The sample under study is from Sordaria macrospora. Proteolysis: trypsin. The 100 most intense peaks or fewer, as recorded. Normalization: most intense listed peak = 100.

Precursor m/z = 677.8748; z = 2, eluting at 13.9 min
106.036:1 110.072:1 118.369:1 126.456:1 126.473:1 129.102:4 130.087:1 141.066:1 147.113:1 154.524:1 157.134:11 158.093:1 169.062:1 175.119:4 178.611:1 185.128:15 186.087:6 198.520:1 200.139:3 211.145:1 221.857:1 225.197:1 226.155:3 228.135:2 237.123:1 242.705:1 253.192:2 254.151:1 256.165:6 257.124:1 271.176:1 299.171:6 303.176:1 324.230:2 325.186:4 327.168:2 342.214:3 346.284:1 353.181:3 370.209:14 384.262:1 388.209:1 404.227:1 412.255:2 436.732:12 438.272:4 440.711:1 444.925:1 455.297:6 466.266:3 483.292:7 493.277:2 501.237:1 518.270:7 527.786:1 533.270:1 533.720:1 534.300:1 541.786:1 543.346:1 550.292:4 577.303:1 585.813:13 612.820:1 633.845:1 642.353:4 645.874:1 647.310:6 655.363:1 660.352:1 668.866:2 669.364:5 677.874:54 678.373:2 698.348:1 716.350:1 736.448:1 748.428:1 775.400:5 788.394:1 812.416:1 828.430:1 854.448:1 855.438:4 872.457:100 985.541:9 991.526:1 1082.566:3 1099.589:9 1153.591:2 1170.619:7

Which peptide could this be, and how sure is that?
  ALANLPKENTQR 0.99

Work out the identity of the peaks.
ion	m/z
y1 +R	175.119
y2 +Q	303.176
y3 +T	404.227
y4 +N	518.270
y5 +E	647.310
y6 +K	775.400
y6 2+	388.209
y7 +P	872.457
y7 2+	436.732
y8 +L	985.541
y8 2+	493.277
y9 +N	1099.589
y9 2+	550.292
y10 +A	1170.619
y10 2+	585.813
y11 2+ +L	642.353
b2 +AL	185.128
b3 +A	256.165
b4 +N	370.209
b5 +L	483.292
y1-NH3	158.093
y4-NH3	501.237
y7-H2O	854.448
y7-NH3	855.438
y9-NH3	1082.566
y9-NH3 2+	541.786
y10-NH3	1153.591
y10-NH3 2+	577.303
y11-NH3 2+	633.845
b4-NH3	353.181
b5-NH3	466.266
a2	157.134
a4	342.214
a5	455.297
p-H2O 2+	668.866
p-NH3 2+	669.364
p 2+	677.874
internal AN	186.087
internal NL-CO	200.139
internal LP	211.145
internal PK	226.155
internal NL	228.135
internal LAN	299.171
internal NLP	325.186
internal LANL	412.255
internal PKENTQ	698.348
p 2+ isotope	678.373

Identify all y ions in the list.
y1, y2, y3, y4, y5, y6, y7, y8, y9, y10 and y11.

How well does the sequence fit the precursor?
Theoretical m/z 677.8755; mass error -1.0 ppm.

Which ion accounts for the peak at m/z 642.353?
The ion at m/z 642.353 is y11 2+, corresponding to the last 11 residues (LANLPKENTQR), charge 2+.